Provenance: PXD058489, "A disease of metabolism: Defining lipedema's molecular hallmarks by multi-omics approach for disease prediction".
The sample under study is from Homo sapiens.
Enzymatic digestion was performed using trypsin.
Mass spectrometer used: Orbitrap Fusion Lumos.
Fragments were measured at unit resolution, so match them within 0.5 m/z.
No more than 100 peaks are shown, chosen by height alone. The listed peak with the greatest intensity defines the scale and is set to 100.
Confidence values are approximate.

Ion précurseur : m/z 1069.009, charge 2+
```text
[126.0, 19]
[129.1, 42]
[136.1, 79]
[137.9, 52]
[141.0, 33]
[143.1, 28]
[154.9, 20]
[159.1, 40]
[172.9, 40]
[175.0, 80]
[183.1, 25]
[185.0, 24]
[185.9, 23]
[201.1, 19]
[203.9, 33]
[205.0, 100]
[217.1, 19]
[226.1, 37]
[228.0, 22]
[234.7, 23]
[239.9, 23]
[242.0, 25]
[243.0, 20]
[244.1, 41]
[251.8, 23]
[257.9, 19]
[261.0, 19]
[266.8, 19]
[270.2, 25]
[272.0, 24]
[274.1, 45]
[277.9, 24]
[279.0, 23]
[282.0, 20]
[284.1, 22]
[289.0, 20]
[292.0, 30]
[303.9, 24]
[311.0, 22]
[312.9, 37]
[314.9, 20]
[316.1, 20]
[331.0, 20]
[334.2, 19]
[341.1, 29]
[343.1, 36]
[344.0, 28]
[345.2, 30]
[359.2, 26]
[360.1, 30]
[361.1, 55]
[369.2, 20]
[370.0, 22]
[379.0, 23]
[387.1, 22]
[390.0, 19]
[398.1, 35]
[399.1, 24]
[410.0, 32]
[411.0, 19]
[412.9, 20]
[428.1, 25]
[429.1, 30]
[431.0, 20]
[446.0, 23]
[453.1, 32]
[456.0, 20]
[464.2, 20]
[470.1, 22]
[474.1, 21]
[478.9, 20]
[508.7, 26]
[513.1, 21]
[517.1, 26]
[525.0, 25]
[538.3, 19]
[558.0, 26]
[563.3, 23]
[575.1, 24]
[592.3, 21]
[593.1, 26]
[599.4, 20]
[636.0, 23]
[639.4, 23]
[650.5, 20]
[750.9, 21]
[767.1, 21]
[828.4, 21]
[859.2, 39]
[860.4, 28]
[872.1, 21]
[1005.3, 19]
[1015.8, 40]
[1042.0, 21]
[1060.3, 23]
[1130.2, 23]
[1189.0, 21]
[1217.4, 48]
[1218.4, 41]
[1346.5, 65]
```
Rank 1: M(ox)GSSLVSIESAAESSFLSYR
Reliability: fairly confident
Mods: oxidation on M1
Elemental formula: C91H145N23O34S
Theoretical neutral mass: 2136.0045 Da
Bonds covered: 8 of 19
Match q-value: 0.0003
Protein: Macrophage mannose receptor 1 (MRC1, P22897)
Residues: 1266-1285
Assigned peaks:
205.0: b2
175.0: y1
136.1: Imm-Y
1346.5: y12
361.1: b4-18
1217.4: y11
1218.4: y11 13C
859.2: y7
292.0: b3
379.0: b4
563.3: a6
474.1: b5-18
538.3: y4